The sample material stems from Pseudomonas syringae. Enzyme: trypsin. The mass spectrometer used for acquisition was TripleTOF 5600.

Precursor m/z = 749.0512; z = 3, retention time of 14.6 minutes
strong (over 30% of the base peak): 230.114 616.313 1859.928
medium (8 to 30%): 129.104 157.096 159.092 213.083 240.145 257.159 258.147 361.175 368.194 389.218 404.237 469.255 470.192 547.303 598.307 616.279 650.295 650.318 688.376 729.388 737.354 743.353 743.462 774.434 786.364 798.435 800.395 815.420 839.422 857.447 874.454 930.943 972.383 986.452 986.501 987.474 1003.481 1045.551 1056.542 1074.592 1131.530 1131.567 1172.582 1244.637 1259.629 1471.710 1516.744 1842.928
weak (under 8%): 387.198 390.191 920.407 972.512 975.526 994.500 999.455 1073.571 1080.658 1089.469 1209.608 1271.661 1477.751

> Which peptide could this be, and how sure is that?
GVTQPYKPTTWEQIPDWAK (very high, 99%)

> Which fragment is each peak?
129.104: a2
157.096: b2
159.092: immonium W
230.114: internal TQ
258.147: b3
368.194: b4-H2O
387.198: y3-NH3
389.218: internal PYK
404.237: y3
598.307: y5-H2O
616.313: y5
729.388: y6
815.420: b14++
857.447: y7
972.512: b9
986.501: y8
994.500: y16++
1056.542: b10-NH3
1073.571: b10
1172.582: y9
1259.629: b11
1471.710: y12
1516.744: b13
1842.928: y15-NH3
1859.928: y15

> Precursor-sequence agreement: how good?
Against the calculated m/z of 749.0478, the error is +4.6 ppm.

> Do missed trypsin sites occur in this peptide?
No missed sites.